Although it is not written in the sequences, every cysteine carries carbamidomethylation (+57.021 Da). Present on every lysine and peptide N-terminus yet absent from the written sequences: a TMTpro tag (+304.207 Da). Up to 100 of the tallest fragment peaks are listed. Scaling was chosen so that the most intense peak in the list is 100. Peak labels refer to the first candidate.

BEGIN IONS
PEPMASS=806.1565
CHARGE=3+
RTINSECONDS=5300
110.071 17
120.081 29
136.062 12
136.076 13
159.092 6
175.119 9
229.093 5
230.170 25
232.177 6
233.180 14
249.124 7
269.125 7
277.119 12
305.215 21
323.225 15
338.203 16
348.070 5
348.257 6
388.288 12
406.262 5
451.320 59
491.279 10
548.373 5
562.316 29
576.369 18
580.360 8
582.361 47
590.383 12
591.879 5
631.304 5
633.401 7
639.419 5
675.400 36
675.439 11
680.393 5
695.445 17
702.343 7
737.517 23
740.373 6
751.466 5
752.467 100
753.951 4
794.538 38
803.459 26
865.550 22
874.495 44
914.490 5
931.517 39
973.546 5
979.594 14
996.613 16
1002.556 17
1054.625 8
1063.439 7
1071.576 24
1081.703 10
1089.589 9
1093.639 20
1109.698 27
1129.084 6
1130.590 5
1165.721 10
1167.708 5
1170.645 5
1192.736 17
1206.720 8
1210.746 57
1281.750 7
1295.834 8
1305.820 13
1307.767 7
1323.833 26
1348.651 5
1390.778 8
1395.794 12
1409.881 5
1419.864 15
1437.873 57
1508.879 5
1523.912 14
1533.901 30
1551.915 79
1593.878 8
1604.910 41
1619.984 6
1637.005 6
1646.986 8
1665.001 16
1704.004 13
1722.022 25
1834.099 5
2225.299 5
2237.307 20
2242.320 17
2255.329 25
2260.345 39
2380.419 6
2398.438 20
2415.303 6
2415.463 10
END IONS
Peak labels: 752.467 -> y4 | 1551.915 -> b8 | 451.320 -> y1 | 1210.746 -> b5 | 1437.873 -> b7 | 582.361 -> y2 | 1604.910 -> y11-H2O | 794.538 -> b2 | 1533.901 -> b8-H2O | 1109.698 -> b4 | 1323.833 -> b6 | 803.459 -> y11-NH3^2 | 1722.022 -> b10 | 737.517 -> b1 | 865.550 -> y5 | 305.215 -> tag ion | 1093.639 -> y7 | 695.445 -> y3 | 1192.736 -> b5-H2O | 996.613 -> b3 | 1665.001 -> b9 | 1419.864 -> b7-H2O | 1523.912 -> a8 | 979.594 -> y6 | 1305.820 -> b6-H2O | 1704.004 -> b10-H2O | 1081.703 -> a4 | 1295.834 -> a6 | 1646.986 -> b9-H2O | 1206.720 -> y8 | 1307.767 -> y9 | 159.092 -> immonium W | 1637.005 -> a9 | 1409.881 -> a7 | 229.093 -> int. NN
Interpretation: KGW[Oxidation]LTINNIGIMK (confidence 90%)
Precursor mass error: -0.7 ppm | Share of listed intensity explained: 53% | Protein match: Dynamin-1 (Dnm1, P21575)

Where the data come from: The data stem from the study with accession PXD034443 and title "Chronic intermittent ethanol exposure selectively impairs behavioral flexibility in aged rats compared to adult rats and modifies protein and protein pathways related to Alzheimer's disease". Taxon: Rattus norvegicus. Conditions of this sample: material: hippocampus; time: young adult (8 weeks old at start); tmt mix: ethanol gavage and water gavage rats; fraction: 4. The proteins underwent trypsin digestion. For these measurements the instrument was Q Exactive HF.